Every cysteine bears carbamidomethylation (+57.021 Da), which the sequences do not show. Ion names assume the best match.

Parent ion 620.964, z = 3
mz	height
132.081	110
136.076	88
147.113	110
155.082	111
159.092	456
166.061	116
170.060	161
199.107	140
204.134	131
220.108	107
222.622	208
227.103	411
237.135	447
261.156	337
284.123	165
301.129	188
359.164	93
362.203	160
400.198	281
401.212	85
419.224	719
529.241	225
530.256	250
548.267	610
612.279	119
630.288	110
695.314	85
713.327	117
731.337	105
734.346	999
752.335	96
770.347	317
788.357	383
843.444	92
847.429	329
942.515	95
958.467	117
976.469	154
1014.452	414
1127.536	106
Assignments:
* 136.076 = imm(Y)
* 147.113 = y1
* 155.082 = internal GP
* 159.092 = imm(W)
* 199.107 = internal PE-CO
* 204.134 = y2
* 227.103 = internal PE
* 237.135 = b2
* 261.156 = y3
* 284.123 = internal GPE
* 301.129 = internal HY
* 359.164 = y7-NH3(2+)
* 362.203 = y4
* 400.198 = b3
* 401.212 = y5-H2O
* 419.224 = y5
* 529.241 = b4
* 530.256 = y6-H2O
* 548.267 = y6
* 612.279 = b5-H2O
* 630.288 = b5
* 713.327 = b6-H2O
* 731.337 = b6
* 734.346 = y7
* 770.347 = b7-H2O
* 788.357 = b7
* 847.429 = y8
* 958.467 = y9-H2O
* 976.469 = y9
* 1014.452 = b9
* 1127.536 = b10
Shortlist:
1) VHYETTGPEIWEGTGGK: 0.99
PTMs: none | Elemental formula: C83H121N21O28 | Theoretical neutral mass: 1859.8690 Da | Intensity explained: 89% | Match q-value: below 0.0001 | From protein: Cysteine synthase (KK1_007720, A0A151U6W7) | Location: 159-175 | Species: Cajanus cajan | Precursor neutral mass: 1859.870 Da | Stretches of unproven order: V1-H2

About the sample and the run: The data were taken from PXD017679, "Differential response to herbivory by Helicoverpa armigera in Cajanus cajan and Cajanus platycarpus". The biological source of the sample is Cajanus cajan. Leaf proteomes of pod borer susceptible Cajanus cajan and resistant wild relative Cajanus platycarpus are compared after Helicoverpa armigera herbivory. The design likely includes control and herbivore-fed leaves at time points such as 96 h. The sample: material: leaf. The peptides come from proteins digested with trypsin. Note that the instrument was Q Exactive HF.